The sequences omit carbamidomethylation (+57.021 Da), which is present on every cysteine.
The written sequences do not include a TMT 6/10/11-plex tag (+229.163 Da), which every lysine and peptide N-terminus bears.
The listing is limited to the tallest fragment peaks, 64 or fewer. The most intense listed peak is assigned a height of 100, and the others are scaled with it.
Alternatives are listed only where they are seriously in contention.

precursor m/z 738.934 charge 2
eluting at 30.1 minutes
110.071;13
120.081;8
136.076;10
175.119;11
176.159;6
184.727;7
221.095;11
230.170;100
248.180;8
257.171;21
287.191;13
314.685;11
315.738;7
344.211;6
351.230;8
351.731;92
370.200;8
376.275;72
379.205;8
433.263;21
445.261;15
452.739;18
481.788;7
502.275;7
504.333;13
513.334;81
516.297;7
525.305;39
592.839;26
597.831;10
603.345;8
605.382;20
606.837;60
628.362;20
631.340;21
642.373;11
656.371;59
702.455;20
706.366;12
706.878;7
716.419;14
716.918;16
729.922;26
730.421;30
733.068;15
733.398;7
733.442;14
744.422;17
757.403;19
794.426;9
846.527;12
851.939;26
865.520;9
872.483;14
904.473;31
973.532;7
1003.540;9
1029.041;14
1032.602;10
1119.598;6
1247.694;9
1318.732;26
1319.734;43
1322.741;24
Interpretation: GGTWLQTQK [0.99]
Molecular formula: C61[13C]8H111N15[15N]2O18
Calculated mass: 1475.8502 Da
Share of listed intensity explained: 31%
Bond coverage: 8 of 8
Observed mass: 1475.853 Da
Residues whose order the peaks leave open: none
Fragment annotation: cleaved tag (230.170) | b1 (287.191) | b2 (344.211) | y1 (376.275) | b3 (445.261) | y2 (504.333) | a4 (603.345) | y3 (605.382) | b4 (631.340) | y4-NH3 (716.419) | precursor-H2O++ (729.922) | precursor-NH3++ (730.421) | y4 (733.442) | b5 (744.422) | y5 (846.527) | b6 (872.483) | b7 (973.532) | y6 (1032.602)
Probably co-isolated: KDYPSYVFEDHK/3 at m/z 739.07, with y2 (513.334) | y3 (628.362) | b2 (702.455) | y4 (757.403) | b3 (865.520) | y5 (904.473) | y6 (1003.540)

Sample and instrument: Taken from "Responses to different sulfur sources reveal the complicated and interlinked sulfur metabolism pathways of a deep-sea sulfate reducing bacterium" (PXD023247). Organism(s): Oceanidesulfovibrio marinus. Sample conditions: run type: fraction series; strain: CS1; material: cells. Enzyme: trypsin. Instrument = Q Exactive Plus; fragmentation = HCD.